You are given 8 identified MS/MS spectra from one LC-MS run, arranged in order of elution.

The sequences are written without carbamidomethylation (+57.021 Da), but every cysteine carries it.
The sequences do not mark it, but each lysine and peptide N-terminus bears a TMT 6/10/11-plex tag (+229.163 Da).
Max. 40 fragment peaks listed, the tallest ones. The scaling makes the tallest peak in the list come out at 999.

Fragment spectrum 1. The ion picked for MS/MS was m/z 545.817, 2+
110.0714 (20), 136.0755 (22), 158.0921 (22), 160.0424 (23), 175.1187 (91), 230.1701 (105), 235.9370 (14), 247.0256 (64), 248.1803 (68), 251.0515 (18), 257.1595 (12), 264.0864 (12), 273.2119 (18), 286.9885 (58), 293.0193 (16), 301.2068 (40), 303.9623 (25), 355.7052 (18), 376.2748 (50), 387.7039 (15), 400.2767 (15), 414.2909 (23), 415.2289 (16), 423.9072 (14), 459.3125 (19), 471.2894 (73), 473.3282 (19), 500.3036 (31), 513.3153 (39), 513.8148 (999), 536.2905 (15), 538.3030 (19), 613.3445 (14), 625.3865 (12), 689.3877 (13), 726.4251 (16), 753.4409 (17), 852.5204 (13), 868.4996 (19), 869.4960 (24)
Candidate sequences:
#1 AIAGM(+15.99)QVR - 0.90
Fragment matches: 513.8148 -> precursor-CH4SO 2+ | 230.1701 -> cleaved tag | 175.1187 -> y1 | 301.2068 -> b1 | 414.2909 -> b2 | 158.0921 -> y1-NH3 | 273.2119 -> a1 | 753.4409 -> b6-CH4SO | 726.4251 -> y7-CH4SO | 613.3445 -> y6-CH4SO | 689.3877 -> b5 | 257.1595 -> y2-NH3 | 625.3865 -> b5-CH4SO

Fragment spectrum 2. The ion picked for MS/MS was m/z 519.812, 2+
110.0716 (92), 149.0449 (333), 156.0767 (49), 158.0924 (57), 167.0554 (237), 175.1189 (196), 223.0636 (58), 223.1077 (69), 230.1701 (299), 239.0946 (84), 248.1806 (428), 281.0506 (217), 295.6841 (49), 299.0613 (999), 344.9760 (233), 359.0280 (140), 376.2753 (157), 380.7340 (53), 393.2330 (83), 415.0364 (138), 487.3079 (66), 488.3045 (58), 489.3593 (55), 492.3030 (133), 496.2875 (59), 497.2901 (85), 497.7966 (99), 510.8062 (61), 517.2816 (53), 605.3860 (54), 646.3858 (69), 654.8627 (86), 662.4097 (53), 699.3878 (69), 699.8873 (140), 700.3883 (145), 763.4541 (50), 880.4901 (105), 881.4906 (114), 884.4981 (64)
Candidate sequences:
#1 YVIGTTR - 0.90
Fragment matches: 230.1701 -> cleaved tag | 175.1189 -> y1 | 492.3030 -> b2 | 393.2330 -> b1 | 646.3858 -> y6 | 510.8062 -> precursor-H2O 2+ | 158.0924 -> y1-NH3 | 605.3860 -> b3 | 662.4097 -> b4 | 763.4541 -> b5

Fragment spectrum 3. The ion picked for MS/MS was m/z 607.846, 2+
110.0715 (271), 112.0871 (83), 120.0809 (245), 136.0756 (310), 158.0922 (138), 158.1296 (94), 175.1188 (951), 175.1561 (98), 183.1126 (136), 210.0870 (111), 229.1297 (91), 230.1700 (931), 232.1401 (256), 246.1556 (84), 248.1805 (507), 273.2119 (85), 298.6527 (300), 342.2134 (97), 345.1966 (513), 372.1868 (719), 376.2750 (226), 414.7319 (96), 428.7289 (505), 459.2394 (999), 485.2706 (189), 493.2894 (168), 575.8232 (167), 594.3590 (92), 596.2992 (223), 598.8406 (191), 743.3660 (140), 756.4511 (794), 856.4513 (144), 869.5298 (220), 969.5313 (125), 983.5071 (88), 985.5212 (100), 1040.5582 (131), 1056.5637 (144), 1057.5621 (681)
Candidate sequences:
#1 GGDHFLLAR - 0.99
Fragment matches: 459.2394 -> b3 | 175.1188 -> y1 | 230.1700 -> cleaved tag | 756.4511 -> y6 | 372.1868 -> b5 2+ | 428.7289 -> b6 2+ | 298.6527 -> b4 2+ | 110.0715 -> immonium H | 120.0809 -> immonium F | 596.2992 -> b4 | 598.8406 -> precursor-H2O 2+ | 485.2706 -> b7 2+ | 856.4513 -> b6 | 743.3660 -> b5 | 158.0922 -> y1-NH3 | 969.5313 -> b7 | 342.2134 -> y3-NH3 | 229.1297 -> y2-NH3 | 246.1556 -> y2 | 112.0871 -> immonium R-NH3

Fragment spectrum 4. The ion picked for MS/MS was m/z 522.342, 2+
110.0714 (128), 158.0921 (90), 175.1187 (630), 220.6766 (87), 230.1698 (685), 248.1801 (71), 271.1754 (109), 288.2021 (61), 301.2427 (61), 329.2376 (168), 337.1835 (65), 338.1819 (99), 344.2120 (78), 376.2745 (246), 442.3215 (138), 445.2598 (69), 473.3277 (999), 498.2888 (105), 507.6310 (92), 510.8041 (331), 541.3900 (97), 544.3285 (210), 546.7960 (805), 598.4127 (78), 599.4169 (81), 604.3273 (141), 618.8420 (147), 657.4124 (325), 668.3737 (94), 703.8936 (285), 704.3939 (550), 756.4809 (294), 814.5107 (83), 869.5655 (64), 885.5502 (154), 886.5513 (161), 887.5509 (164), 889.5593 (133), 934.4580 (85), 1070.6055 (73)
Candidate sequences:
#1 NTVIVLR - 0.99
Fragment matches: 230.1698 -> cleaved tag | 175.1187 -> y1 | 657.4124 -> b4 | 756.4809 -> b5 | 544.3285 -> b3 | 271.1754 -> y2-NH3 | 158.0921 -> y1-NH3 | 599.4169 -> y5 | 344.2120 -> b1 | 445.2598 -> b2 | 869.5655 -> b6 | 288.2021 -> y2

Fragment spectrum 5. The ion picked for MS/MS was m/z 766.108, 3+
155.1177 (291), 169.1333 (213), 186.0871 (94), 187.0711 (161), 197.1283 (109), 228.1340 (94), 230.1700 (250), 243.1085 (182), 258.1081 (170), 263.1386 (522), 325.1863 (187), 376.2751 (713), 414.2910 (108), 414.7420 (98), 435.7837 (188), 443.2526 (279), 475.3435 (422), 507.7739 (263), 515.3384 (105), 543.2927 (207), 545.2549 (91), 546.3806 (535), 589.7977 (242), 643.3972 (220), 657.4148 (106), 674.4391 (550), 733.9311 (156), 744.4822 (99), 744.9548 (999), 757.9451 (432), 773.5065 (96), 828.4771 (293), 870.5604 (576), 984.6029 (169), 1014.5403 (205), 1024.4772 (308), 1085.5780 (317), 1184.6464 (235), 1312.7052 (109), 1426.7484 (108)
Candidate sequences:
#1 ALTQGQGEAVQNPVQAVK - 0.99
Fragment matches: 376.2751 -> y1 | 870.5604 -> y6 | 674.4391 -> y4 | 546.3806 -> y3 | 475.3435 -> y2 | 1085.5780 -> b9 | 828.4771 -> b6 | 230.1700 -> cleaved tag | 1184.6464 -> b10 | 643.3972 -> b4 | 169.1333 -> internal-PV-CO | 1014.5403 -> b8 | 435.7837 -> y6 2+ | 325.1863 -> internal-PVQ | 243.1085 -> internal-QN | 258.1081 -> internal-GEA | 984.6029 -> y7 | 187.0711 -> internal-GE | 1312.7052 -> b11 | 197.1283 -> internal-PV | 1426.7484 -> b12 | 414.2910 -> b2 | 657.4148 -> y4-NH3 | 515.3384 -> b3 | 773.5065 -> y5 | 228.1340 -> internal-VQ | 186.0871 -> internal-QG

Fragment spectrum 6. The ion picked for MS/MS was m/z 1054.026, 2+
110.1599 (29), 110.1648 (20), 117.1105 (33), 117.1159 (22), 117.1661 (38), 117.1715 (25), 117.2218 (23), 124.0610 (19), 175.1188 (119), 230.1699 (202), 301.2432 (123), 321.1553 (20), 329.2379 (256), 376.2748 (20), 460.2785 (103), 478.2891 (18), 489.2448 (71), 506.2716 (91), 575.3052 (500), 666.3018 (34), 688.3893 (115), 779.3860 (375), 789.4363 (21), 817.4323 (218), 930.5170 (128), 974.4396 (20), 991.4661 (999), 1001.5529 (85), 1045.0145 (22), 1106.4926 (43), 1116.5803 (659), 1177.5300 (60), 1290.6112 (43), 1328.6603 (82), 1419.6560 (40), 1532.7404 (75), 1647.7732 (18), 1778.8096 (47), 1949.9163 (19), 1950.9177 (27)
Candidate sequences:
#1 VMDIEIADPDLCPAYR - 0.99
Fragment matches: 991.4661 -> y8 | 1116.5803 -> b8 | 575.3052 -> b3 | 779.3860 -> y6 | 329.2379 -> b1 | 817.4323 -> b5 | 230.1699 -> cleaved tag | 930.5170 -> b6 | 301.2432 -> a1 | 175.1188 -> y1 | 688.3893 -> b4 | 460.2785 -> b2 | 506.2716 -> y4 | 1001.5529 -> b7 | 1328.6603 -> b10 | 1532.7404 -> y13 | 489.2448 -> y4-NH3 | 1177.5300 -> y10 | 1778.8096 -> y15 | 1290.6112 -> y11 | 1106.4926 -> y9 | 1419.6560 -> y12 | 666.3018 -> y5 | 1045.0145 -> precursor-H2O 2+ | 789.4363 -> a5 | 321.1553 -> y2-NH3 | 974.4396 -> y8-NH3 | 1647.7732 -> y14

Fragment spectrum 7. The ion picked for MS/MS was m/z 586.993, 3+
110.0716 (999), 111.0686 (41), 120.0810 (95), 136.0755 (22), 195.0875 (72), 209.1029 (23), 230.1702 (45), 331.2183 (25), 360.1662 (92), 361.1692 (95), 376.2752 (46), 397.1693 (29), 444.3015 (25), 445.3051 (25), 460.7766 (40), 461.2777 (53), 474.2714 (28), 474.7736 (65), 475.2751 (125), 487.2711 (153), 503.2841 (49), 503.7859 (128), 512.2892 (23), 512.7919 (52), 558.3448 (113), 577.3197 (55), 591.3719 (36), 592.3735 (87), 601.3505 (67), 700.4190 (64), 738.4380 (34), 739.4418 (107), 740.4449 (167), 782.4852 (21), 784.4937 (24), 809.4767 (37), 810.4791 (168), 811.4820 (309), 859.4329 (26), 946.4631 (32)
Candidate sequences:
#1 SLGNVISPLDMVER - 0.90
Fragment matches: 601.3505 -> b4 | 700.4190 -> b5 | 230.1702 -> cleaved tag | 946.4631 -> y8 | 859.4329 -> y7

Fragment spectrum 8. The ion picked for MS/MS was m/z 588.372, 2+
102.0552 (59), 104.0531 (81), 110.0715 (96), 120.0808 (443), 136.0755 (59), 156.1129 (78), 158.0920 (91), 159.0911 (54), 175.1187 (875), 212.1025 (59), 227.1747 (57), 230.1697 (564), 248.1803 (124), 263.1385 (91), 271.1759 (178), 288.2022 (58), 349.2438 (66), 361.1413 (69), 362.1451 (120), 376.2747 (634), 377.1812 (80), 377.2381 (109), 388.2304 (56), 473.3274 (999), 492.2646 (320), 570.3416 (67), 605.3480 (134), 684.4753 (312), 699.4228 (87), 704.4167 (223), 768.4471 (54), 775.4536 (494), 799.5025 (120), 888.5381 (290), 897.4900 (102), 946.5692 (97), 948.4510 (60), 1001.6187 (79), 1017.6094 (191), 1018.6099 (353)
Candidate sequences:
#1 FDLVAIIR - 0.99
Fragment matches: 175.1187 -> y1 | 230.1697 -> cleaved tag | 775.4536 -> b5 | 120.0808 -> immonium F | 492.2646 -> b2 | 684.4753 -> y6 | 888.5381 -> b6 | 704.4167 -> b4 | 271.1759 -> y2-NH3 | 605.3480 -> b3 | 799.5025 -> y7 | 377.2381 -> b1 | 158.0920 -> y1-NH3 | 1001.6187 -> b7 | 349.2438 -> a1 | 288.2022 -> y2 | 227.1747 -> internal-II

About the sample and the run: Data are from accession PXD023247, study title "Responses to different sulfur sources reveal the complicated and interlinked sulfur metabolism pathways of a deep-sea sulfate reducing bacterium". The sample was obtained from Oceanidesulfovibrio marinus. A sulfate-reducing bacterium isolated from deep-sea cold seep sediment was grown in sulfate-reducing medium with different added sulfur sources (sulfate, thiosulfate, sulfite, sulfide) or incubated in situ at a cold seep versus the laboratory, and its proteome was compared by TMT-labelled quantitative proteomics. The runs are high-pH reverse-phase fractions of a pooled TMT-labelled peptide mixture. Cleaved with trypsin. Spectra from Q Exactive Plus, fragmentation method HCD.